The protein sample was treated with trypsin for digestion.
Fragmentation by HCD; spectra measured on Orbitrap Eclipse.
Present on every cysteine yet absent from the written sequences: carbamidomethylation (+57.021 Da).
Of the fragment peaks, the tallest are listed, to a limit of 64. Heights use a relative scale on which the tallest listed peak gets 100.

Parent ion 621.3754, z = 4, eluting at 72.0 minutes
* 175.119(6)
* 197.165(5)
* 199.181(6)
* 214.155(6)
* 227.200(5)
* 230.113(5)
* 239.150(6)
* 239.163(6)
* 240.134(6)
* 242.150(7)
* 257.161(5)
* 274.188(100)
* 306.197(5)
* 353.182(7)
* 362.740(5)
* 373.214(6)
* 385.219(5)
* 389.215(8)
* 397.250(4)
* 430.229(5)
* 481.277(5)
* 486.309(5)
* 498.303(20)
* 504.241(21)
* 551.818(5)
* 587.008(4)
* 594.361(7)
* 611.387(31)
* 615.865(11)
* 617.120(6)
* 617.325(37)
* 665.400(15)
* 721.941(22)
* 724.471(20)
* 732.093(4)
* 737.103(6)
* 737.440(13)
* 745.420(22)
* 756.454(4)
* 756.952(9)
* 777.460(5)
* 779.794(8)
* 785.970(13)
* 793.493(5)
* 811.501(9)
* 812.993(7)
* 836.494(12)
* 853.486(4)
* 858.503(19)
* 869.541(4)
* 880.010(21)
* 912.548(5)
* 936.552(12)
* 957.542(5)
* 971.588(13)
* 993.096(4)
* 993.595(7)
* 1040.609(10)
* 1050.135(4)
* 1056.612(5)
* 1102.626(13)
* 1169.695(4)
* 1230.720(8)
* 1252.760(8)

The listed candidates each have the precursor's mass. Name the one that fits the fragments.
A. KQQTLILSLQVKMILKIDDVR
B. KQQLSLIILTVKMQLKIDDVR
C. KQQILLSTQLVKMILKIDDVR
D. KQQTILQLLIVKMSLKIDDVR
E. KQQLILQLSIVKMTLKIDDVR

KQQILLSTQLVKMILKIDDVR, option C. Matched b and y fragment ions: 23 for A, 17 for B, 36 for C, 13 for D and 22 for E.

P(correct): 99%
Identified fragments: {"y1": 175.119, "y2": 274.188, "y3": 389.215, "y4": 504.241, "y5": 617.325, "y6": 745.420, "y6^2": 373.214, "y7": 858.503, "y8": 971.588, "y9": 1102.626, "y9^2": 551.818, "y10": 1230.720, "y10^2": 615.865, "y11^2": 665.400, "y12^2": 721.941, "y13^2": 785.970, "y14^2": 836.494, "y15^2": 880.010, "y15^3": 587.008, "y16^2": 936.552, "y17^2": 993.096, "b2": 257.161, "b3": 385.219, "b4": 498.303, "b5": 611.387, "b5^2": 306.197, "b6": 724.471, "b6^2": 362.740, "b7": 811.501, "b8": 912.548, "b9": 1040.609, "b11": 1252.760, "b13^2": 756.454, "b14^2": 812.993, "b15^2": 869.541, "b19^3": 737.103, "y13-NH3^2": 777.460, "b2-H2O": 239.150, "b2-NH3": 240.134, "b4-NH3": 481.277, "b5-NH3": 594.361, "b7-H2O": 793.493, "b7-H2O^2": 397.250, "p-NH3^4": 617.120, "internal-QI-CO": 214.155, "internal-TQ": 230.113, "internal-QI": 242.150, "internal-LSTQ": 430.229, "internal-KMIL": 486.309, "b19^3 isotope": 737.440, "y17^2 isotope": 993.595}